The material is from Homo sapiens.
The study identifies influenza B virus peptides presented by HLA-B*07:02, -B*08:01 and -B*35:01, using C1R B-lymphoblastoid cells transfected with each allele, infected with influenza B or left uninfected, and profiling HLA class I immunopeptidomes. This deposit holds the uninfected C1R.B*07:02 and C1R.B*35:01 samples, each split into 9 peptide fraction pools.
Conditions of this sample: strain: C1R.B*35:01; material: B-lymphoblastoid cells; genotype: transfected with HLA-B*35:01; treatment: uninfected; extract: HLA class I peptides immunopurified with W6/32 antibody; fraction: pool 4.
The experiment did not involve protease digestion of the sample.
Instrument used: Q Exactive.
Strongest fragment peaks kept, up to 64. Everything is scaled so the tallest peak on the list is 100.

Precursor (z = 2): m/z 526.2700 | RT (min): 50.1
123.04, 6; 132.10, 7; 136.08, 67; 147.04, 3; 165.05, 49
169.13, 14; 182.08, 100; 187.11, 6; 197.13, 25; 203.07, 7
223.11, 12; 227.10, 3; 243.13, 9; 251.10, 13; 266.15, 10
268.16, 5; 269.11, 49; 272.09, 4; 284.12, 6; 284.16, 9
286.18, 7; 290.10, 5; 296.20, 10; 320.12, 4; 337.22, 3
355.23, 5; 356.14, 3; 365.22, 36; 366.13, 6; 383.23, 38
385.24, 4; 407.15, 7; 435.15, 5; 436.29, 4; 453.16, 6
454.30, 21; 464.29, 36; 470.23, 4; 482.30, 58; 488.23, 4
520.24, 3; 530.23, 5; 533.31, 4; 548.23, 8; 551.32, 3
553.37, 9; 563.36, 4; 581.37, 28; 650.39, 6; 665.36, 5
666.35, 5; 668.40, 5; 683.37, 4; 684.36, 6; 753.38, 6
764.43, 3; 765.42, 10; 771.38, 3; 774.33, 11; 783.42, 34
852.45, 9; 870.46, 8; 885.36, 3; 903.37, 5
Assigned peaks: 182.08 y1; 269.11 y2; 197.13 b2; 296.20 b3; 383.23 b4; 482.30 b5; 581.37 b6; 668.40 b7; 783.42 b8; 870.46 b9; 251.10 y2-18; 366.13 y3-18; 453.16 y4-18; 365.22 b4-18; 464.29 b5-18; 563.36 b6-18; 650.39 b7-18; 765.42 b8-18; 852.45 b9-18; 169.13 a2; 355.23 a4; 454.30 a5; 553.37 a6; 187.11 internal-VS; 203.07 internal-SD; 266.15 internal-PVS-18; 268.16 internal-VSV-18; 272.09 internal-SDS-18; 284.16 internal-PVS; 286.18 internal-VSV; 290.10 internal-SDS; 385.24 internal-VSVV; 136.08 imm Y
Candidates, best first:
1) VPVSVVSDSY (fairly high, 95%)
Chemical formula: C47H74N10O17; Intensity explained: 76%; Cleavages seen: 8 of 9; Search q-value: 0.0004; Protein match: Nicotinamide phosphoribosyltransferase (NAMPT, P43490); Location: 272-281; Organism: Homo sapiens; Stretches of unproven order: V1-P2